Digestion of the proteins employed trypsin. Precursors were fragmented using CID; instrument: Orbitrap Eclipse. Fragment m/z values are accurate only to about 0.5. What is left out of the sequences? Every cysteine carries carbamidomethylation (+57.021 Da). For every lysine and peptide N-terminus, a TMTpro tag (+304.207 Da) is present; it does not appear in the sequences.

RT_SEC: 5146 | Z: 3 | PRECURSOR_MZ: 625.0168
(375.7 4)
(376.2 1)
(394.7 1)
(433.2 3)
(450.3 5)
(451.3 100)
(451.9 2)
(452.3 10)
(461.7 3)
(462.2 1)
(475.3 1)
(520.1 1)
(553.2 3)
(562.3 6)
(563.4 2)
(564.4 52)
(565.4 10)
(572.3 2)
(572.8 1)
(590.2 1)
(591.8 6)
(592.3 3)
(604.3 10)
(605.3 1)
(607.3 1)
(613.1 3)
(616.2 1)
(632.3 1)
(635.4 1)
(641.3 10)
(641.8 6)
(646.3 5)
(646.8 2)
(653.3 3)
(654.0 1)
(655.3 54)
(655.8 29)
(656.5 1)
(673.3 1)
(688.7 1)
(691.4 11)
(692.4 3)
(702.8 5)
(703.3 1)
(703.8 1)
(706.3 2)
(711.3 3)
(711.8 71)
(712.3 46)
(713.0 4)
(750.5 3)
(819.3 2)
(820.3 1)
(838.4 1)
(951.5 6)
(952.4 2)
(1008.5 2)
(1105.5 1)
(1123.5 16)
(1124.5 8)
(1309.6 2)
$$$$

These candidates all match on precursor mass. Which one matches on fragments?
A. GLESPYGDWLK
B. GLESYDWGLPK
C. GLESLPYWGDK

Candidate A, GLESPYGDWLK.

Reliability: 99%
Peak identities:
* 451.3 = y1
* 711.8 = b10++
* 655.3 = b9++
* 564.4 = y2
* 1123.5 = b8
* 691.4 = b4
* 604.3 = b3
* 565.4 = y2 isotope
* 1124.5 = b8 isotope
* 591.8 = y7++
* 562.3 = b8++
* 951.5 = b6
* 702.8 = b10-H2O++
* 646.3 = b9-H2O++
* 375.7 = y3++
* 750.5 = y3
* 461.7 = y5++
* 692.4 = b4 isotope
* 553.2 = b8-H2O++
* 1309.6 = b9
* 952.4 = b6 isotope
* 605.3 = b3 isotope